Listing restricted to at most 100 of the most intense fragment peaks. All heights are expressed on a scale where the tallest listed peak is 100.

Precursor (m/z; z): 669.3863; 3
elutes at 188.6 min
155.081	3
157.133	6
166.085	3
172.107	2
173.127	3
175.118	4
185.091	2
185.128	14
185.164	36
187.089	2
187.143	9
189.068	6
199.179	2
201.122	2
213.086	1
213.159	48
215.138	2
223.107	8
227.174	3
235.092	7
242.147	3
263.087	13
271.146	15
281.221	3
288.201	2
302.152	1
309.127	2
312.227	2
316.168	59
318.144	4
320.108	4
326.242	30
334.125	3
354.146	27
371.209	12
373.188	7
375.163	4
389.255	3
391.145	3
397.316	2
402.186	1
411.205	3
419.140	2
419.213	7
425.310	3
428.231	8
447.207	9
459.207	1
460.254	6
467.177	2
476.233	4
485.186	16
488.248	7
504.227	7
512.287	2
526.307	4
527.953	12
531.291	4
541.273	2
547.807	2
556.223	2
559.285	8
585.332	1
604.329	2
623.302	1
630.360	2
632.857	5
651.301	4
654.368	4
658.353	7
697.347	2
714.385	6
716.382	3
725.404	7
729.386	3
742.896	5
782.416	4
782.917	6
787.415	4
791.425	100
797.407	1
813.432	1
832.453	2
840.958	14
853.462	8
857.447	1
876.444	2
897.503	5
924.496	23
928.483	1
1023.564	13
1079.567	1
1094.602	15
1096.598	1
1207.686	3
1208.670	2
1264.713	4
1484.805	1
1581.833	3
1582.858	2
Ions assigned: 175.12 y1 +R, 288.20 y2 +L, 526.31 y4 +HT, 654.37 y5 +Q, 725.40 y6 +A, 853.46 y7 +Q, 924.50 y8 +A, 1023.56 y9 +V, 512.29 y9^2+, 1094.60 y10 +A, 547.81 y10^2+, 1207.69 y11 +L, 1264.71 y12 +G, 632.86 y12^2+, 714.39 y13^2+ +Y, 1484.81 y14 +G, 742.90 y14^2+, 1581.83 y15 +P, 791.43 y15^2+, 840.96 y16^2+ +V, 897.50 y17^2+ +I, 213.16 b2 +VI, 326.24 b3 +I, 425.31 b4 +V, 782.42 y15-18^2+, 782.92 y15-17^2+, 832.45 y16-17^2+, 185.16 a2, 397.32 a4, 155.08 internal PG, 157.13 internal LA-28, 185.13 internal LA, 187.14 internal TL-28, 199.18 internal II-28, 215.14 internal TL, 227.17 internal II, 242.15 internal GLA, 318.14 internal PGY, 375.16 internal PGYG, 488.25 internal PGYGL, 559.29 internal PGYGLA
ID: VIIVPGYGLAVAQAQHTLR
Confidence: very strong
PTMs: none
Molecular formula: C92H152N26O24
Monoisotopic mass: 2005.1473 Da
Error: -5.1 ppm
Explained intensity: 57%
Bonds covered: 16 of 18
Measured neutral mass: 2005.137 Da
Residues whose order the peaks leave open: V1-I2, H16-T17

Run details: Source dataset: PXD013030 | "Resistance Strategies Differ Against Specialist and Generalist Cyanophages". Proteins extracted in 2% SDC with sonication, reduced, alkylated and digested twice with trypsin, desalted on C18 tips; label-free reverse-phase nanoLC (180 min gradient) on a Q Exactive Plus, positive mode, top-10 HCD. Cleaved with trypsin. Precursors were fragmented using HCD.